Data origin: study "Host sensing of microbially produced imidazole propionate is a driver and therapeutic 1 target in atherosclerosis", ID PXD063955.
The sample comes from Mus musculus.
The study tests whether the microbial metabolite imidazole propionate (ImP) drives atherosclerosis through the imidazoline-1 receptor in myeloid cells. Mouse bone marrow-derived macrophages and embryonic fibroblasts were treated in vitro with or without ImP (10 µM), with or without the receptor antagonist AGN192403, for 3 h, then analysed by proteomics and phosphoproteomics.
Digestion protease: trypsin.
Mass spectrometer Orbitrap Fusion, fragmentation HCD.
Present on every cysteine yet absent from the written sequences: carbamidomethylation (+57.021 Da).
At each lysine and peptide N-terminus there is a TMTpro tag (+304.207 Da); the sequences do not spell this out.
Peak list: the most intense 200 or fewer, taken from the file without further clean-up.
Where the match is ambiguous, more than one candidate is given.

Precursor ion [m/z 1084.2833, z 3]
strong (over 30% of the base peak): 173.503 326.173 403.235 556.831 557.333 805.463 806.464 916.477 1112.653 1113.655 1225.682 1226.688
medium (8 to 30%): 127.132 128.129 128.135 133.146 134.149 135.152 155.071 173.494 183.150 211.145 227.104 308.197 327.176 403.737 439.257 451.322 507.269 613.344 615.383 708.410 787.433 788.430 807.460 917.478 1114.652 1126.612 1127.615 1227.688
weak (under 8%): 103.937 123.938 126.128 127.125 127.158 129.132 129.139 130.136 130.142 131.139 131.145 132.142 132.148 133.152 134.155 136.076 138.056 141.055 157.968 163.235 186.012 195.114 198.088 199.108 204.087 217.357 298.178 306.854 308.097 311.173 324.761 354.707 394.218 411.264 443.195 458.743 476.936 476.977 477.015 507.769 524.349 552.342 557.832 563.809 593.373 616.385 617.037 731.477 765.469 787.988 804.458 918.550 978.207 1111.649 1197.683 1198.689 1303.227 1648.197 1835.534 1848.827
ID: GGPVGDEPLVPEVILQSFPPLPPCK
Conf.: 0.90
Competing matches: none in contention
Formula: C138[13C]14H242N30[15N]4O41S | Calculated monoisotopic mass: 3249.7969 Da | Error: +9.6 ppm | Explained intensity: 77% | Cleavages seen: 10 of 24 | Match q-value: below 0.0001 | Neutral mass: 3249.828 Da | Order taken from the database: G1-V4, G5-D6, P8-L9, P11-F18, P23-C24
Labelled peaks: {"451.322": "y1", "708.410": "y3", "354.707": "y3++", "805.463": "y4", "403.235": "y4++", "918.550": "y5", "1112.653": "y7", "556.831": "y7++", "615.383": "b4", "787.433": "b6", "916.477": "b7", "1126.612": "b9", "1225.682": "b10", "1197.683": "a10", "183.150": "internal-PL-CO", "195.114": "internal-PP", "199.108": "internal-EP-CO", "211.145": "internal-PL", "227.104": "internal-EP", "308.197": "internal-PPL", "311.173": "internal-GPVG", "326.173": "internal-VPE", "439.257": "internal-EPLV", "552.342": "internal-PEVIL", "126.128": "reporter ion", "127.125": "reporter ion", "127.132": "reporter ion", "128.129": "reporter ion", "128.135": "reporter ion", "129.132": "reporter ion", "129.139": "reporter ion", "130.136": "reporter ion", "130.142": "reporter ion", "131.139": "reporter ion", "131.145": "reporter ion", "132.142": "reporter ion", "132.148": "reporter ion", "133.146": "reporter ion", "133.152": "reporter ion", "134.149": "reporter ion", "134.155": "reporter ion", "135.152": "reporter ion", "327.176": "internal-VPE iso1", "403.737": "y4++ iso1", "557.333": "y7++ iso1", "557.832": "y7++ iso2", "616.385": "b4 iso1", "788.430": "b6 iso1", "806.464": "y4 iso1", "917.478": "b7 iso1", "1113.655": "y7 iso1", "1114.652": "y7 iso2", "1127.615": "b9 iso1", "1198.689": "a10 iso1", "1226.688": "b10 iso1", "1227.688": "b10 iso2"}